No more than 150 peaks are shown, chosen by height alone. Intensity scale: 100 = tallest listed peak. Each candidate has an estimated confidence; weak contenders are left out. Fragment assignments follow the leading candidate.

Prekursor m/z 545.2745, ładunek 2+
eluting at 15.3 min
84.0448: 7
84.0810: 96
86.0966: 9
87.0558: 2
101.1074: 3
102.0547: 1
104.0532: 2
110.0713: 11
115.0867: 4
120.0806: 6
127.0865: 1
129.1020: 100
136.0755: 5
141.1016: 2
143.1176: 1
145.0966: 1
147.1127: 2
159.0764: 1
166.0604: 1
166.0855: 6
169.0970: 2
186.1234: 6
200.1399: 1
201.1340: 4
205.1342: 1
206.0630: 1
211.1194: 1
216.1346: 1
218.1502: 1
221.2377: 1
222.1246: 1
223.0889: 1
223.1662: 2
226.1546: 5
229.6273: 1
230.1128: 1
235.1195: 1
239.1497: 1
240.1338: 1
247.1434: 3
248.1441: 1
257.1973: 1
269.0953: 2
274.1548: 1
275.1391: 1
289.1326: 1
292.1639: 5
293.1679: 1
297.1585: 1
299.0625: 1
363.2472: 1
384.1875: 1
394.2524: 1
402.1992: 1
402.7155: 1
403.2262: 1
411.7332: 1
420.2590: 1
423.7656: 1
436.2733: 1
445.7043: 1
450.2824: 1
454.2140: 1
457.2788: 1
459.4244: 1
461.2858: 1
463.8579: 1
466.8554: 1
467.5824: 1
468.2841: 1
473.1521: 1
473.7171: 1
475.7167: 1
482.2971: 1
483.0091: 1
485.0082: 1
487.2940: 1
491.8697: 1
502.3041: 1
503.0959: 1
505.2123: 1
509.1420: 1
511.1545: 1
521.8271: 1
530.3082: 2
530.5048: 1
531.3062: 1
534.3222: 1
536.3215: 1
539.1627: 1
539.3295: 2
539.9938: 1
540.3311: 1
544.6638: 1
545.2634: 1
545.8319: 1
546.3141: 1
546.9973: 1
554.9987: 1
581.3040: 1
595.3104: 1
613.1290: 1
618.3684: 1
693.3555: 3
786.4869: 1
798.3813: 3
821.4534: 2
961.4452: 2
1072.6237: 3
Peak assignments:
  84.0448 imm. E-18
  84.0810 imm. K-17
  101.1074 a1
  102.0547 imm. E
  120.0806 imm. F
  136.0755 imm. Y
  166.0855 y1
  269.0953 y2
  274.1548 b2-18
  275.1391 b2-17
  292.1639 b2
  293.1679 b2 iso1
  402.7155 b7-17^2
  420.2590 b3
  454.2140 y4
  693.3555 b6
  798.3813 y7
  821.4534 b7
  961.4452 y8
Interpretation: KYKSEGKCF [probable, 90%]
Calculated mass: 1088.5325 Da | Precursor mass error: +1.8 ppm | Explained intensity: 40% | Bonds covered: 7 of 8 | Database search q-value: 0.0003 | Protein: X-ray repair cross-complementing protein 5 (XRCC5, P13010) | Residues: 332-340 | Observed mass: 1088.534 Da | Order not fixed by the main ion series: S4-E5

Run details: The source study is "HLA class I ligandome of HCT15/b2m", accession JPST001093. Source species: Homo sapiens. Immunopeptidomics study profiling the HLA class I ligandome (peptides presented by HLA class I) of the colorectal cancer cell line HCT15 carrying beta-2-microglobulin (HCT15/b2m). HLA class I complexes were immunoprecipitated with the W6/32 antibody and the eluted peptides analysed by LC-MS/MS; a single run is deposited. The peptides were not produced by a protease digestion step. The instrument used was Q Exactive.